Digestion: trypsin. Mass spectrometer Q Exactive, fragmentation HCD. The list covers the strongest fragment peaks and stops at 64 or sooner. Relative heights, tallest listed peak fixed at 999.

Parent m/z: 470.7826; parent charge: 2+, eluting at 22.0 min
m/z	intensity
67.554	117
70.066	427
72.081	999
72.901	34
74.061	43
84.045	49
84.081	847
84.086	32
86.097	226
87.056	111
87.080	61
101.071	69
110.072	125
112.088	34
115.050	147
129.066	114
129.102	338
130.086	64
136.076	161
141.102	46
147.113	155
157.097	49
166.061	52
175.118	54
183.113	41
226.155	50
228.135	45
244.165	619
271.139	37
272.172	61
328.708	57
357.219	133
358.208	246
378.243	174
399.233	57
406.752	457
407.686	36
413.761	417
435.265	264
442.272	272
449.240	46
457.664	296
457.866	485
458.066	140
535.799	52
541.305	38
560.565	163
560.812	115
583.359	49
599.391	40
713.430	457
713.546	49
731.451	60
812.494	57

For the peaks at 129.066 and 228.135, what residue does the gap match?
Gap of 99.069 observed, consistent with residue mass 99.068 for valine (V).

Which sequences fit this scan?
AGVK(+114.04)INPK
Confidence: 99%

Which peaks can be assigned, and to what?
| m/z | ion |
|---|---|
| 70.066 | imm P |
| 72.081 | imm V |
| 84.081 | imm K-NH3 |
| 86.097 | imm L/I |
| 87.056 | imm N |
| 101.071 | a(2) |
| 129.066 | b(2) |
| 129.102 | y(1)-H2O |
| 130.086 | y(1)-NH3 |
| 147.113 | y(1) |
| 157.097 | GV internal |
| 226.155 | y(2)-H2O |
| 228.135 | b(3) |
| 244.165 | y(2) |
| 357.219 | y(5)^2 |
| 358.208 | y(3) |
| 399.233 | GVK(+114.04) internal |
| 406.752 | y(6)^2 |
| 435.265 | y(7)^2 |
| 583.359 | b(5) |
| 713.430 | y(5) |
| 812.494 | y(6) |

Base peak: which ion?
Identity of m/z 72.081: imm V - the immonium ion of valine.

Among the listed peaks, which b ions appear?
b2, b3 and b5.

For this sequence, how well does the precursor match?
The expected m/z is 470.7824, making the error +0.5 ppm.

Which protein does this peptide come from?
Glutamate dehydrogenase 1, mitochondrial (Glud1, P26443), residues 184 to 191.